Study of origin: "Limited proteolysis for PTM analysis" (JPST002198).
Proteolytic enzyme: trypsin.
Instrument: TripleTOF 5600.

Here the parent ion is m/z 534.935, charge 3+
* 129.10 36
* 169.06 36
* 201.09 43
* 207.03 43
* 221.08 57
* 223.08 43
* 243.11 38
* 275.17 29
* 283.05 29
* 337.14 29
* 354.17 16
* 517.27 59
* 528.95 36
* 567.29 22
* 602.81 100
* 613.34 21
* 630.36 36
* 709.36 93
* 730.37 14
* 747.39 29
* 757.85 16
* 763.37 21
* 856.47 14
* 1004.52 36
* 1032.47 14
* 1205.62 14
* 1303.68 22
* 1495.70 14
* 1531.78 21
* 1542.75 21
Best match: ANGGVAEMDKINQQK (99%)
PTMs: none
Intensity explained: 56%
Bond coverage: 10 of 14
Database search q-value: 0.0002
Source protein: Phosphoserine aminotransferase (serC, Q8XEA7)
Fragment ions:
129.10 → y(1)-H2O
169.06 → b(2)-NH3
243.11 → b(3)
275.17 → y(2)
517.27 → y(4)
567.29 → y(9)++
602.81 → y(10)++
613.34 → y(5)-NH3
630.36 → y(5)
709.36 → y(13)++
856.47 → y(7)-NH3
1004.52 → y(8)
1303.68 → y(11)
1531.78 → y(14)